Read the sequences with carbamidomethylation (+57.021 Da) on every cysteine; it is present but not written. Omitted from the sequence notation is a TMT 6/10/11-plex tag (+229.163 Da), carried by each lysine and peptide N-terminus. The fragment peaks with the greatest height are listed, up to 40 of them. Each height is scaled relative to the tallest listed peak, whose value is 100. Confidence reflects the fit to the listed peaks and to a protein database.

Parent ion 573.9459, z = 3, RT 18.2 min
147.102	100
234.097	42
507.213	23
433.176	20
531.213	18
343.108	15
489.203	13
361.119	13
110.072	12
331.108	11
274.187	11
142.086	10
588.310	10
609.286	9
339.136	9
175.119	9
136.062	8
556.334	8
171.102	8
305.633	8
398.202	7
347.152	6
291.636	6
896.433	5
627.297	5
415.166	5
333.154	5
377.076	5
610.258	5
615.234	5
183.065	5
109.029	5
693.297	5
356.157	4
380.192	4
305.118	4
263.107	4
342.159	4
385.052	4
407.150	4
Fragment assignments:
- 110.072: immonium H
- 175.119: y1
- 274.187: y2
- 305.633: b2²⁺
- 347.152: b3-H2O²⁺
- 356.157: b3²⁺
- 588.310: y5
- 610.258: b2
- 693.297: b3-H2O
- 896.433: y8
Peptide call: Y[Phospho]HTINGHNAEVR
Assignment confidence: firm
Modified residues: phosphorylation on Y1
Chemical formula: C68[13C]4H112N22[15N]O24P
Precursor mass error: +3.8 ppm
Matched intensity: 16%
Backbone bonds with an ion: 6 of 11
Source protein: Heterogeneous nuclear ribonucleoproteins A2/B1 (HNRNPA2B1, P22626)
Species: Homo sapiens

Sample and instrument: Sample from Homo sapiens. Urea lysis, DTT/iodoacetamide, trypsin digestion, C18 desalting, TMT6/TMT10 (or TMT5) labelling; phosphotyrosine immunoprecipitation plus Fe-NTA spin column enrichment (supernatant kept); nanoLC on Agilent 1200 with Q Exactive/HF data-dependent acquisition. Experimental condition: strain: patient-derived xenograft line GBM22; material: glioblastoma xenograft tumour tissue; health: glioblastoma; method: TMT10plex labelling. enzyme=trypsin. How were the ions fragmented? By HCD.